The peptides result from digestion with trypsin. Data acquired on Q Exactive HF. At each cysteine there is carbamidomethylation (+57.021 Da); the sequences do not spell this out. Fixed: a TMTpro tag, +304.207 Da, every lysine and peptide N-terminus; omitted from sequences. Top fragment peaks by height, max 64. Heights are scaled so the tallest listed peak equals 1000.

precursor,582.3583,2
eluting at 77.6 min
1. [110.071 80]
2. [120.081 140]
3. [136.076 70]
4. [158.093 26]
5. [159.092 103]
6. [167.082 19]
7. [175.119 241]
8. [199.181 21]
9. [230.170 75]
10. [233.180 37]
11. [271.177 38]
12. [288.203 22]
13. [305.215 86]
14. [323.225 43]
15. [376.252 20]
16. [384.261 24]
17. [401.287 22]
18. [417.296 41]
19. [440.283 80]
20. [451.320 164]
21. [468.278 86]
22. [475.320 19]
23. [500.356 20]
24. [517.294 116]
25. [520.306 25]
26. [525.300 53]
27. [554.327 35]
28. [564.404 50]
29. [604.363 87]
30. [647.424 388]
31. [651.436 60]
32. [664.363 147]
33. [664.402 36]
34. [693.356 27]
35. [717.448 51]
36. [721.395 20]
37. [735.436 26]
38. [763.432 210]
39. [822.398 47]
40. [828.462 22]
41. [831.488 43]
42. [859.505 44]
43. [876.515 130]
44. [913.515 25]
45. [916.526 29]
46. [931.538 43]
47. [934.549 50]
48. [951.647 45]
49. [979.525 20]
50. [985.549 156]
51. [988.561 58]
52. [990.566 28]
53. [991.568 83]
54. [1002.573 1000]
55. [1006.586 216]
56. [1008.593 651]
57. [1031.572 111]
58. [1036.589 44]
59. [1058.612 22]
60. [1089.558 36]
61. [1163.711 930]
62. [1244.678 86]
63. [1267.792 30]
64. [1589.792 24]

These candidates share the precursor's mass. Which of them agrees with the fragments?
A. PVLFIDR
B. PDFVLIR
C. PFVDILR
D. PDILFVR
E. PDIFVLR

PDFVLIR, option B. How many b and y ions match? 1 for A, 9 for B, 5 for C, 3 for D and 5 for E.

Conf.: confident
Assignments:
  175.119 y1
  288.203 y2
  401.287 y3
  500.356 y4
  647.424 y5
  517.294 b2
  664.363 b3
  763.432 b4
  876.515 b5
  158.093 y1-NH3
  271.177 y2-NH3
  384.261 y3-NH3
  735.436 a4
  1163.711 parent
  120.081 F immonium
  305.215 cleaved tag